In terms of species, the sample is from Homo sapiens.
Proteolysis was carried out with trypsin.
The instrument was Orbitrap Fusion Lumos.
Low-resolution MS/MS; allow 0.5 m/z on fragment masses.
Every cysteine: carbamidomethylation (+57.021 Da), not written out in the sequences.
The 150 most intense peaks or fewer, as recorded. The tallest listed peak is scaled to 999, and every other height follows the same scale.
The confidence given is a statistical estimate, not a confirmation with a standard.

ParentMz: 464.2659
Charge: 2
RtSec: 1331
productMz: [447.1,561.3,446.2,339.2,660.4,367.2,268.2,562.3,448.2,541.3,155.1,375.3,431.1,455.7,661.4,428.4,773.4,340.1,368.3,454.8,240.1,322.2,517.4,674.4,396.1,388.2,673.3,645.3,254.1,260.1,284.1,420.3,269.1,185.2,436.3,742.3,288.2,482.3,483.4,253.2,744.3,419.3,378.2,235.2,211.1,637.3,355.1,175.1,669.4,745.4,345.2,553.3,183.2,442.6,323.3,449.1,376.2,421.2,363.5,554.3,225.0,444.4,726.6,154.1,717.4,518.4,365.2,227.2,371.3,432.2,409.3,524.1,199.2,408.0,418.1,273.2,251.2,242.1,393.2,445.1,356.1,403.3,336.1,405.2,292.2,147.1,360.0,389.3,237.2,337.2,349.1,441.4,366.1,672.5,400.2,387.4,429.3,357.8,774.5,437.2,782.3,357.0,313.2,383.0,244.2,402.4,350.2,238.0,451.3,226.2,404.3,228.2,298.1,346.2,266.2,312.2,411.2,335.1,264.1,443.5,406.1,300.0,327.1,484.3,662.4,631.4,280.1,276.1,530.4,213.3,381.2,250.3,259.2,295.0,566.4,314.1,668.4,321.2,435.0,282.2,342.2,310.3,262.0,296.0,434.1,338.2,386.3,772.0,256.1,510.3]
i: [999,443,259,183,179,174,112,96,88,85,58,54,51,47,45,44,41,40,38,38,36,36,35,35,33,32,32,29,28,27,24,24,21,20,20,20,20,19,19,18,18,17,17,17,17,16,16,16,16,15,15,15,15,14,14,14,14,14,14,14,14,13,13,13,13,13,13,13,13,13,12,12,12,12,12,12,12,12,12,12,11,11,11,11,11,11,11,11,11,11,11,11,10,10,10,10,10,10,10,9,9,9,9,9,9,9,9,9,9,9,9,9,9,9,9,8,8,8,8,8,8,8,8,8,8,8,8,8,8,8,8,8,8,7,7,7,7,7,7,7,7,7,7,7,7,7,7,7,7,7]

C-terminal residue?
Lysine, K.

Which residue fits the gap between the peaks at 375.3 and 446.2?
Here the gap is 70.9, a match for alanine (A) with its residue mass of 71.0.

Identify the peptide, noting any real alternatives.
PRIDADLK, 95%

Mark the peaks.
| m/z | ion |
|---|---|
| 254.1 | b2 |
| 260.1 | y2 |
| 268.2 | b5-H2O^2 |
| 339.2 | a3 |
| 367.2 | b3 |
| 368.3 | b3 iso1 |
| 375.3 | y3 |
| 376.2 | y3 iso1 |
| 446.2 | y4 |
| 561.3 | y5 |
| 562.3 | y5 iso1 |
| 674.4 | y6 |

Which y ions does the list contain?
y2, y3, y4, y5 and y6.

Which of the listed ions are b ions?
b2 and b3.

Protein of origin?
GMP reductase 1 (GMPR, P36959), residues 2 to 9.

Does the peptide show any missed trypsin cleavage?
The sequence shows 1: after R2.